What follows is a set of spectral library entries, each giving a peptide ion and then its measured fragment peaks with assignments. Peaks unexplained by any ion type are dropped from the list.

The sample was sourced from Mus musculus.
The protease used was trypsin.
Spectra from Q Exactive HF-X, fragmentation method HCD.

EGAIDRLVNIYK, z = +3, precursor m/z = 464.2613
129.102 66 y1-H2O
130.086 34 y1-NH3
136.076 100 imm. Y
147.113 65 y1
169.061 29 b2-H2O
200.139 18 internal NI-CO
228.135 13 internal NI
240.098 8 b3-H2O
272.135 11 internal DR
292.166 9 y2-H2O
310.176 64 y2
453.282 14 y7++
510.795 70 y8++
537.304 27 y4
567.338 42 y9++
602.855 13 y10++
624.310 37 b6-H2O
631.370 9 y11++
737.394 21 b7-H2O
Posterior probability: 99%

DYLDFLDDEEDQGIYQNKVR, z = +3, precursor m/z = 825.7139
175.119 19 y1
251.103 100 a2
263.103 9 internal DF
279.098 47 b2
376.188 9 internal LDF
392.184 10 b3
402.283 4 y3
491.212 4 internal DFLD
507.208 8 b4
516.326 9 y4
644.387 10 y5
675.344 4 y11++
797.378 12 y13++
807.455 26 y6
854.893 24 y14++
911.434 26 y15++
977.559 20 y8
984.969 20 y16++
1042.483 24 y17++
1105.612 15 y9
1220.639 10 y10
1349.681 8 y11
1478.711 4 y12
1593.745 4 y13
1708.776 5 y14
Posterior probability: 99%

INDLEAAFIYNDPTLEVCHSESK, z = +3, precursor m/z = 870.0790
187.144 22 internal TL-CO
197.128 18 internal TL-H2O
215.139 26 internal TL
228.135 38 b2
290.148 22 internal AAF
343.162 91 b3
393.140 16 internal YND
450.217 16 y4
615.291 28 y11++
690.274 24 y6
789.355 25 y7
918.396 29 y8
1031.481 18 y9
1229.586 100 y11
1344.623 25 y12
1458.659 29 y13
1621.715 43 y14
Posterior probability: 99%